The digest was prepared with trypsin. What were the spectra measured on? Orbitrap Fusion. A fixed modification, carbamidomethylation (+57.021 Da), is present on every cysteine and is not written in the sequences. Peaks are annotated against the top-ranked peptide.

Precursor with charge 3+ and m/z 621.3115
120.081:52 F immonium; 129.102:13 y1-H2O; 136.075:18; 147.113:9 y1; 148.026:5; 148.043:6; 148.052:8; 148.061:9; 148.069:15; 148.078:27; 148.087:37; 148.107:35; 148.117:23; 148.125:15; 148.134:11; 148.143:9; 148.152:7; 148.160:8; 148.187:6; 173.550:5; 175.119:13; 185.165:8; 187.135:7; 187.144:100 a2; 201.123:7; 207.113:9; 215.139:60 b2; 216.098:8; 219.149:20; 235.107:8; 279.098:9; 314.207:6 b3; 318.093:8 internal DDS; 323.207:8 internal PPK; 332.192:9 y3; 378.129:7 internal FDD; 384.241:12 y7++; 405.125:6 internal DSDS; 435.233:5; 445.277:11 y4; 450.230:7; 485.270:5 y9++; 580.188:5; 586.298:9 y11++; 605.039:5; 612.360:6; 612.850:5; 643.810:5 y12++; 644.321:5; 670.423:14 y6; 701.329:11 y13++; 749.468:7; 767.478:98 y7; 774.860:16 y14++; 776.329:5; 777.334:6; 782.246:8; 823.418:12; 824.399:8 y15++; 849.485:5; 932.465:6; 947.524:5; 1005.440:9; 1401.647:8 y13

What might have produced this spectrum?
TLVFDDSDSDPPKLGQK [99%]

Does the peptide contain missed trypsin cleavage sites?
Uncut after K13; total 1.

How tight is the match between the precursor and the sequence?
Calculated m/z 621.3108 implies an error of +1.2 ppm.

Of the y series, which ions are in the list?
y1, y3, y4, y6, y7, y9, y11, y12, y13, y14 and y15.

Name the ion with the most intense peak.
Ion a2 is the peak at m/z 187.144: the first 2 residues (TL), charge 1+, minus CO.